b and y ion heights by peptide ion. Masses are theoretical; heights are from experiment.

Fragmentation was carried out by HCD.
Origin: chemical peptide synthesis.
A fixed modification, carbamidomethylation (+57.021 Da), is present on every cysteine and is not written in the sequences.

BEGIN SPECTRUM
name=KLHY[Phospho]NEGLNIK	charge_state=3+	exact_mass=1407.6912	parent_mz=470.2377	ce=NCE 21
ProductMz & Int. & label \\
147.113 & 29 & y1 \\
190.126 & 10 & b3++ \\
242.186 & 4 & b2 \\
260.197 & 9 & y2 \\
311.641 & 17 & b4++ \\
368.663 & 32 & b5++ \\
374.240 & 14 & y3 \\
379.245 & 26 & b3 \\
433.184 & 100 & b6++ \\
461.695 & 35 & b7++ \\
487.324 & 19 & y4 \\
515.734 & 11 & y8++ \\
518.237 & 17 & b8++ \\
544.345 & 91 & y5 \\
575.258 & 67 & b9++ \\
584.263 & 19 & y9++ \\
631.800 & 24 & b10++ \\
640.805 & 56 & y10++ \\
673.388 & 33 & y6 \\
787.431 & 17 & y7 \\
1030.460 & 9 & y8 \\
END SPECTRUM

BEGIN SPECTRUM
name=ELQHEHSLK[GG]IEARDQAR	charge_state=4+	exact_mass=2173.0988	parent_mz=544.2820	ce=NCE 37
ProductMz & Int. & label \\
175.119 & 24 & y1 \\
243.134 & 6 & b2 \\
246.156 & 4 & y2 \\
358.694 & 83 & y6++ \\
371.193 & 4 & b3 \\
374.215 & 42 & y3 \\
387.680 & 5 & b6++ \\
423.215 & 18 & y7++ \\
431.196 & 2 & b7++ \\
438.581 & 2 & y10+++ \\
479.757 & 64 & y8++ \\
489.242 & 14 & y4 \\
508.251 & 5 & b4 \\
513.278 & 14 & y12+++ \\
556.292 & 3 & y13+++ \\
600.826 & 71 & y9++ \\
600.971 & 5 & b14+++ \\
601.978 & 41 & y14+++ \\
637.294 & 3 & b5 \\
657.368 & 46 & y10++ \\
665.349 & 3 & b10++ \\
682.359 & 6 & y16+++ \\
700.884 & 100 & y11++ \\
716.380 & 7 & y6 \\
769.413 & 63 & y12++ \\
774.353 & 3 & b6 \\
833.935 & 41 & y13++ \\
845.422 & 3 & y7 \\
902.464 & 3 & y14++ \\
974.469 & 3 & b8 \\
END SPECTRUM

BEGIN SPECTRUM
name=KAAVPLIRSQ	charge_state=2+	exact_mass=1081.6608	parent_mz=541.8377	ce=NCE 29
ProductMz & Int. & label \\
147.076 & 1 & y1 \\
200.139 & 5 & b2 \\
271.176 & 5 & b3 \\
357.219 & 3 & y6++ \\
370.245 & 36 & b4 \\
390.210 & 2 & y3 \\
503.294 & 2 & y4 \\
616.378 & 1 & y5 \\
713.430 & 100 & y6 \\
812.499 & 7 & y7 \\
883.536 & 16 & y8 \\
954.573 & 15 & y9 \\
END SPECTRUM

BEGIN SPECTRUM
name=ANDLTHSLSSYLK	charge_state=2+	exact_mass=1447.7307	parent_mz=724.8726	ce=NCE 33
ProductMz & Int. & label \\
147.113 & 64 & y1 \\
186.087 & 23 & b2 \\
260.197 & 38 & y2 \\
301.114 & 100 & b3 \\
414.198 & 8 & b4 \\
423.260 & 10 & y3 \\
467.753 & 21 & y8++ \\
470.230 & 4 & b9++ \\
510.292 & 11 & y4 \\
515.246 & 9 & b5 \\
518.277 & 15 & y9++ \\
574.819 & 11 & y10++ \\
595.278 & 3 & b11++ \\
597.324 & 19 & y5 \\
632.333 & 15 & y11++ \\
652.305 & 12 & b6 \\
689.354 & 12 & y12++ \\
710.408 & 16 & y6 \\
739.337 & 13 & b7 \\
797.440 & 48 & y7 \\
852.421 & 12 & b8 \\
934.499 & 46 & y8 \\
939.453 & 10 & b9 \\
1026.485 & 11 & b10 \\
1035.547 & 41 & y9 \\
1148.631 & 8 & y10 \\
1189.548 & 11 & b11 \\
1263.658 & 7 & y11 \\
1302.632 & 9 & b12 \\
END SPECTRUM